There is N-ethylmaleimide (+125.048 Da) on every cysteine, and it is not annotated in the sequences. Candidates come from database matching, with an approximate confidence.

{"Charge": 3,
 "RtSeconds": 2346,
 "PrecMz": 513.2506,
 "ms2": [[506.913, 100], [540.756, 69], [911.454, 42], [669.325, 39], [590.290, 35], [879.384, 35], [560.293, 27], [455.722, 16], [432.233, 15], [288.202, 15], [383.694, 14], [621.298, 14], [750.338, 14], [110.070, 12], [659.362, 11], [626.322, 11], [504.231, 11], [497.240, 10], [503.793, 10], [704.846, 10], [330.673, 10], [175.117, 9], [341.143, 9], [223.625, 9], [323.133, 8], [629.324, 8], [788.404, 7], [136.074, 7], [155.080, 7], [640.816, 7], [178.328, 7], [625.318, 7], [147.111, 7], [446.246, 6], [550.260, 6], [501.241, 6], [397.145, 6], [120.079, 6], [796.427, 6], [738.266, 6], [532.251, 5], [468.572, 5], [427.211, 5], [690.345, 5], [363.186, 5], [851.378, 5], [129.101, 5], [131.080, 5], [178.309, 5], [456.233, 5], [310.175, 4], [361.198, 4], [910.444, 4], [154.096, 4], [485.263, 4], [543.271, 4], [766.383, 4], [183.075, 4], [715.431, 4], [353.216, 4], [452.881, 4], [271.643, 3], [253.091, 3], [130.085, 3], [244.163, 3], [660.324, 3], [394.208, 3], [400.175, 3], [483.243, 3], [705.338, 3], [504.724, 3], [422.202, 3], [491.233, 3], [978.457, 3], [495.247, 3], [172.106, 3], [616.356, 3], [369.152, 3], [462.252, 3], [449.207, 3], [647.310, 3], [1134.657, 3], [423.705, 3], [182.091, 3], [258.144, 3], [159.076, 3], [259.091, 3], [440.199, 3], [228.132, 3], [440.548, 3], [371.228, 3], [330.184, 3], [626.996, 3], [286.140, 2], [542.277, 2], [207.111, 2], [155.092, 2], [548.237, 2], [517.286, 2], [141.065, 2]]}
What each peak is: 175.117 = y1, 361.198 = y2, 432.233 = y3, 560.293 = y4, 659.362 = y5, 330.184 = y5^2+, 788.404 = y6, 449.207 = b3, 550.260 = b4, 621.298 = b5, 750.338 = b6, 879.384 = b7, 440.199 = b7^2+, 978.457 = b8, 543.271 = y4-17, 532.251 = b4-18, 136.074 = imm. Y
Best candidate: REYTAEEVQAWR
Assignment confidence: very high, 99%
Other possibilities: n/a
Calculated monoisotopic mass: 1536.7321 Da
Precursor error: -1.4 ppm
Intensity explained: 20%
Bond coverage: 9 of 11
Residues the ladder does not order: R1-Y3

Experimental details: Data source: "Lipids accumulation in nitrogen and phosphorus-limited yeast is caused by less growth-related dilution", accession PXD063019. Organisms in this study: Yarrowia lipolytica and Rhodotorula toruloides. Conditions of this sample: strain: IFO0880; material: cells; method: label-free data-dependent acquisition, Orbitrap Fusion Lumos. Enzyme: trypsin. Fragmentation used: HCD.